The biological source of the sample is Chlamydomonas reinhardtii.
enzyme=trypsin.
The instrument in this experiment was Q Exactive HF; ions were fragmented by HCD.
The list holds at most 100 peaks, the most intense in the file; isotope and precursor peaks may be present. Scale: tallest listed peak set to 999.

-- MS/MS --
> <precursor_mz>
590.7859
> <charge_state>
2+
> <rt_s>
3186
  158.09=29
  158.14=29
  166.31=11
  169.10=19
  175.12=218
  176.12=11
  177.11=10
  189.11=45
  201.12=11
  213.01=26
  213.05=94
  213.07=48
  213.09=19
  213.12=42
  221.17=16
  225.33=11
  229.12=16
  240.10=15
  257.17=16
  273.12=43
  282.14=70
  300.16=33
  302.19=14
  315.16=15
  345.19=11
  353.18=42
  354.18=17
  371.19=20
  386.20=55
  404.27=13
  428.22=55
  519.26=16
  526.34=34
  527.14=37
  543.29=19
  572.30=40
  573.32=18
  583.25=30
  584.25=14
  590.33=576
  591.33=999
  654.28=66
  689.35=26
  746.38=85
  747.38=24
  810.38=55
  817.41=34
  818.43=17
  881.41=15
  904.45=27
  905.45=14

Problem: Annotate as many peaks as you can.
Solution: y1+ 175.12 | y5+ 583.25 | y6+ 654.28 | y8+ 810.38 | y9+ 881.41 | b2+ 213.12 | b3+ 300.16 | b4+ 371.19 | b5+ 428.22 | y1-NH3+ 158.09 | y3-CH4SO+ 345.19 | y5-CH4SO+ 519.26 | y7-CH4SO+ 689.35 | y8-CH4SO+ 746.38 | y9-CH4SO+ 817.41 | y10-CH4SO+ 904.45 | b3-H2O+ 282.14 | b4-H2O+ 353.18 | internal VSAG 315.16 | y1+ iso1 176.12 | y5+ iso1 584.25 | y8-CH4SO+ iso1 747.38 | y10-CH4SO+ iso1 905.45

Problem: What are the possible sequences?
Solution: {"[Acetyl]-AVSAGVASSSM[Oxidation]R": "99%"}

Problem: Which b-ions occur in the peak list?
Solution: b2, b3, b4 and b5.